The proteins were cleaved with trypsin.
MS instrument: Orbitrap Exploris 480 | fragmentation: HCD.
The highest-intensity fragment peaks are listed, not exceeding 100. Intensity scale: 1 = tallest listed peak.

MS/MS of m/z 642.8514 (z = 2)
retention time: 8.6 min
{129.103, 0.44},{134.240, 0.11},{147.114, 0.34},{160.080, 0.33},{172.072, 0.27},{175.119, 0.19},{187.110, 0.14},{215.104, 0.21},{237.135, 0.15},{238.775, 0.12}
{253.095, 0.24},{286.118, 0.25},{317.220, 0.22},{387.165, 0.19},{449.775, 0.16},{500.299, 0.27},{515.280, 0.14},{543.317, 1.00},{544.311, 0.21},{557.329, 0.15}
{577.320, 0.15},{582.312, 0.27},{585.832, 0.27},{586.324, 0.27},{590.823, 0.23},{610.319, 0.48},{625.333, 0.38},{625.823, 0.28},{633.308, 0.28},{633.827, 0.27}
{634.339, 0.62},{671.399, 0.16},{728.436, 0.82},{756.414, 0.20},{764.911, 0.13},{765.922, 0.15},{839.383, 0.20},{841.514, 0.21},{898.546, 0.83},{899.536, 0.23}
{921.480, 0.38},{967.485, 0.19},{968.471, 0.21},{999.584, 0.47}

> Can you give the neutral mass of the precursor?
A neutral mass of 1283.688 Da follows from (m/z − 1.00728) × 2.

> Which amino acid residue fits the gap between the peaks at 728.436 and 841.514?
A gap of 113.078 fits leucine or isoleucine (L/I), residue mass 113.084.

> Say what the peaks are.
147.114 = y1, 317.220 = y3, 543.317 = y5, 728.436 = y7, 841.514 = y8, 898.546 = y9, 449.775 = y9(2+), 999.584 = y10, 500.299 = y10(2+), 557.329 = y11(2+), 585.832 = y12(2+), 172.072 = b2, 286.118 = b3, 387.165 = b4, 129.103 = y1-18, 577.320 = y12-17(2+), 634.339 = prec-17(2+)

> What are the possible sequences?
NGNTGIGKPEGLK
Match probability: 99%

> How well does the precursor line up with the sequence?
A theoretical m/z of 642.8490 puts the error at +3.8 ppm.